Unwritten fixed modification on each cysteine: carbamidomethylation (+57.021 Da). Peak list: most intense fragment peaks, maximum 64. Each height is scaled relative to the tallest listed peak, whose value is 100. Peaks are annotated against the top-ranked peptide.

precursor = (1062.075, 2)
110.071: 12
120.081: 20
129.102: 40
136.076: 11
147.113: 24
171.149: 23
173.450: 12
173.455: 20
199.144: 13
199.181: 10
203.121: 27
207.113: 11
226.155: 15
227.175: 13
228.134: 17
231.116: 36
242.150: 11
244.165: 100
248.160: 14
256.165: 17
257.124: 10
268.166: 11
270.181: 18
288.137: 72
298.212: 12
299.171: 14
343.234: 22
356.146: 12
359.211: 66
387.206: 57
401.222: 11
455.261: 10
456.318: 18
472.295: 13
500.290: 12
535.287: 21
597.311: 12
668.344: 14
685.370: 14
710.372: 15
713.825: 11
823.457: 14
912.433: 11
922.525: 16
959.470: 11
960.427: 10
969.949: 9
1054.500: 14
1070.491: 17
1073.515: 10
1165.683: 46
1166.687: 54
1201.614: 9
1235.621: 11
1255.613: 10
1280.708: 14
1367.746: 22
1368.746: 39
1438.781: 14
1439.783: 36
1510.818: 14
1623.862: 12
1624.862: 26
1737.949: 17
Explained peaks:
y1 +K	147.113
y2 +P	244.165
y3 +V	343.234
y4 +L	456.318
y10	1165.683
y11 +D	1280.708
y12 +S	1367.746
y13 +A	1438.781
y15 +NA	1623.862
b2 +MV	231.116
b3 +G	288.137
b4 +V	387.206
b5 +I	500.290
b7 +NA	685.370
y1-H2O	129.102
y2-H2O	226.155
b6-NH3	597.311
b7-NH3	668.344
a2	203.121
a4	359.211
a5	472.295
int VGV	256.165
int NAA	257.124
int GVI	270.181
int INA	299.171
int PEE	356.146
int PEEIQI	710.372
y10 13C	1166.687
Matches: {"MVGVINAASDPEEIQILVPK": 0.99}
Modifications: none
Intensity explained: 60%
Backbone bonds with an ion: 12 of 19
Source protein: NFACT RNA-binding domain-containing protein (SMUL_3218, A0AA86AQA4)
Residues: 305-324
Taxon: Sulfurospirillum multivorans

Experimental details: Organisms in this study: Sulfurospirillum multivorans and Sulfurospirillum cavolei NBRC 109482. The sample: material: cells; extract: crude extract, short SDS gel cleanup. Proteins were subjected to digestion with trypsin. The peptide ions were fragmented by HCD; the mass spectrometer was Orbitrap Fusion.